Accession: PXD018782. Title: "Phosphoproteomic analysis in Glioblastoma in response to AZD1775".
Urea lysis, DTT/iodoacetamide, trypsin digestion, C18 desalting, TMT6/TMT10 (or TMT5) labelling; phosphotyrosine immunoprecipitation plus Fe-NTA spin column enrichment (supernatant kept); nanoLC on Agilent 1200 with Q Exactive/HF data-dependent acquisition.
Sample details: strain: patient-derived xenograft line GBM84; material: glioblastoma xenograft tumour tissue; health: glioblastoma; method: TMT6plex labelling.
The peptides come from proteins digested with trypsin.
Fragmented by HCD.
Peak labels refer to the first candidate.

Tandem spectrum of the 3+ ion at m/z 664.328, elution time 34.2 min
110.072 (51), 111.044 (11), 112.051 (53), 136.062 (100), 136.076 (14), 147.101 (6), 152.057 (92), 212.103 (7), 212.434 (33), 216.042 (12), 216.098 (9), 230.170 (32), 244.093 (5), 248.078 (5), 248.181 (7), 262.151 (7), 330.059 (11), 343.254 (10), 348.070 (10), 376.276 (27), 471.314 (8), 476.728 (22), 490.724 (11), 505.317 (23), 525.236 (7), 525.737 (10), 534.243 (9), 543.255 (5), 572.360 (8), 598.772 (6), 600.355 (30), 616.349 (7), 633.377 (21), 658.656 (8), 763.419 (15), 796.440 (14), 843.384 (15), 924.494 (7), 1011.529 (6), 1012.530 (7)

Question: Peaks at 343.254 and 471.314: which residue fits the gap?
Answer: Subtraction gives 128.060, which matches the residue mass of glutamine (Q) (128.059).

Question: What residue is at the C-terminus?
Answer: It is lysine (K).

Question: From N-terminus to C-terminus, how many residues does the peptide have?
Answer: Number of residues: 11.

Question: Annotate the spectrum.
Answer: 110.072: imm(H); 136.076: imm(Y); 216.042: imm(Y(ph)); 230.170: cleaved tag; 343.254: b1; 376.276: y1; 471.314: b2; 490.724: b5^2+; 505.317: y2; 525.236: b6-H2O^2+; 534.243: b6^2+; 572.360: a3; 600.355: b3; 616.349: y3-NH3; 633.377: y3; 658.656: prec-NH3^3+; 796.440: y4; 843.384: b4; 924.494: y5; 1011.529: y6; 1012.530: y6 iso1

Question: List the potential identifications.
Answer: {"[TMT6plex]-LQEY[Phospho]HSQYQEK[TMT6plex]": "99%"}

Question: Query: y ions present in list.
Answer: y1, y2, y3, y4, y5 and y6.